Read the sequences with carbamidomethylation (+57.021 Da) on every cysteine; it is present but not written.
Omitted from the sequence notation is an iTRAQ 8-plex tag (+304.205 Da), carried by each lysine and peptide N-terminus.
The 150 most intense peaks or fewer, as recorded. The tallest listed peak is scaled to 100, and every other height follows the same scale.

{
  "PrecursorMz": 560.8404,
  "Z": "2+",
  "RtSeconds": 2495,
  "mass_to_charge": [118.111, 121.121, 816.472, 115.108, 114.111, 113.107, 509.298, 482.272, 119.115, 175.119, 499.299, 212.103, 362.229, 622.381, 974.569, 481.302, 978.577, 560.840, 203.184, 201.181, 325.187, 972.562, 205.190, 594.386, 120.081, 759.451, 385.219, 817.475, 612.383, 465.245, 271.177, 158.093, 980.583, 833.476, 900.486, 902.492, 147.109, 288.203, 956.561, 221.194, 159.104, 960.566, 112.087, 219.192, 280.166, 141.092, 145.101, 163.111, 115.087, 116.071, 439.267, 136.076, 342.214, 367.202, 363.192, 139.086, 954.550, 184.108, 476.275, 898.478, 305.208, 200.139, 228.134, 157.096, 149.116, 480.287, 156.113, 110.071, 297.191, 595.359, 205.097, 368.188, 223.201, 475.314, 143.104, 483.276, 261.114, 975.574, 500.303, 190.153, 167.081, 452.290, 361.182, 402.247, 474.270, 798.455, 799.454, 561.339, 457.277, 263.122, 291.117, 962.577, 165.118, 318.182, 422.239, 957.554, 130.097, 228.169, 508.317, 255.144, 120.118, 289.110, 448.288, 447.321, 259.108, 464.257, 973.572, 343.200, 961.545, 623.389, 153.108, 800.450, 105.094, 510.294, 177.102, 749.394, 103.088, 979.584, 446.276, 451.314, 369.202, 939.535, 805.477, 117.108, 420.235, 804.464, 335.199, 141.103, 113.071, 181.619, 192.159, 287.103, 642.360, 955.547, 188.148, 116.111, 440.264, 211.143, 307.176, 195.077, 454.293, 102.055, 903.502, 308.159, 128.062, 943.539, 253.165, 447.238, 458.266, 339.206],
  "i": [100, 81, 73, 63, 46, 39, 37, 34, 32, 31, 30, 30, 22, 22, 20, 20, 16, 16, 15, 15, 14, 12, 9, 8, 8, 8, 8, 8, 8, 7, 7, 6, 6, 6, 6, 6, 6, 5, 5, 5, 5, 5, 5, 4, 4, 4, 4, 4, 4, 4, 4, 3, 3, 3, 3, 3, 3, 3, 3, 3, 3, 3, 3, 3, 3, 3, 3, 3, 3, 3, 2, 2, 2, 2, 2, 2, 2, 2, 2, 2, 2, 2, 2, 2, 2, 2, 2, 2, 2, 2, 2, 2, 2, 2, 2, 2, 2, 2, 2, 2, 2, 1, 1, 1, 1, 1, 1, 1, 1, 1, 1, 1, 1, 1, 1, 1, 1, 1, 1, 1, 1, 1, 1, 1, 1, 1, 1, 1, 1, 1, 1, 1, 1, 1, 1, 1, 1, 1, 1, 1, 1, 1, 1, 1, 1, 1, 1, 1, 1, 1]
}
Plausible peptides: {"GFIPNIR": "99%"}
PTMs: only the fixed ones | Formula: C45[13C]7H85N14[15N]O12 | Calculated mass: 1119.6707 Da | Precursor error: -4.0 ppm | Intensity explained: 60% | Cleavages seen: 6 of 6 | Stretches of unproven order: none
Interpreted peaks: reporter ion (118.111), reporter ion (121.121), reporter ion (115.108), reporter ion (114.111), reporter ion (113.107), b2 (509.298), y4-NH3 (482.272), reporter ion (119.115), y1 (175.119), y4 (499.299), b1 (362.229), b3 (622.381), a2 (481.302), precursor 2+ (560.840), int. IPN (325.187), a3 (594.386), y6 (759.451), y3-NH3 (385.219), y5 (612.383), y2-NH3 (271.177), y1-NH3 (158.093), b5 (833.476), y2 (288.203), immonium R-NH3 (112.087), y5-NH3 (595.359), y4-NH3 M+1 (483.276), y4 M+1 (500.303), y3 (402.247), precursor 2+ M+1 (561.339), reporter ion (120.118), b3 M+1 (623.389), reporter ion (117.108), reporter ion (116.111)

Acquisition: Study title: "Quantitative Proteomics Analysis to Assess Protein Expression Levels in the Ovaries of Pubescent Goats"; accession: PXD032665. The specimen is from Capra hircus. Sample details: strain: Anhui white goat; material: ovary; itraq mix: prepubertal and pubertal ovaries. For digestion, trypsin was used. MS instrument: Q Exactive HF.